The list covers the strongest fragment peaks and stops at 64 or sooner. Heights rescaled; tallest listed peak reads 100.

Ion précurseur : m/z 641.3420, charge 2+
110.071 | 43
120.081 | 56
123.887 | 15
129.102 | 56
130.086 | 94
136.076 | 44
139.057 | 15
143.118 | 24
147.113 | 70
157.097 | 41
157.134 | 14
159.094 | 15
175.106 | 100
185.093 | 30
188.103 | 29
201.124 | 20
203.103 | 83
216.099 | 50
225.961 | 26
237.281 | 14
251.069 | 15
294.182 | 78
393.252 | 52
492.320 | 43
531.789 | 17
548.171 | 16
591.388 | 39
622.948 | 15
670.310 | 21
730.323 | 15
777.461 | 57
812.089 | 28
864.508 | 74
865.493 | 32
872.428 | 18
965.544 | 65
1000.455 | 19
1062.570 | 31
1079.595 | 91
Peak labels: 147.113 is y1 +K | 294.182 is y2 +F | 393.252 is y3 +V | 492.320 is y4 +V | 591.388 is y5 +V | 777.461 is y6 +W | 864.508 is y7 +S | 965.544 is y8 +T | 1079.595 is y9 +N | 203.103 is b2 +TT | 129.102 is y1-H2O | 130.086 is y1-NH3 | 1062.570 is y9-NH3 | 531.789 is y9-NH3++ | 185.093 is b2-H2O | 872.428 is b8-NH3 | 175.106 is a2 | 188.103 is int. TN-CO | 216.099 is int. TN | 120.081 is imm. F | 159.094 is imm. W
Candidate: TTNTSWVVVFK
Certainty: 0.90
Modifications: none | Precursor mass error: -5.5 ppm | Backbone bonds with an ion: 9 of 10

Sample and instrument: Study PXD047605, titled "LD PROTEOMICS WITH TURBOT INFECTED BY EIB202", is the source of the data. The sample derives from Scophthalmus maximus. Sample conditions: material: liver lipid droplets; time: 48 hours post-injection; treatment: PBS injection (control). The peptides come from proteins digested with trypsin. The peptide ions were fragmented by HCD; the mass spectrometer was Q Exactive HF.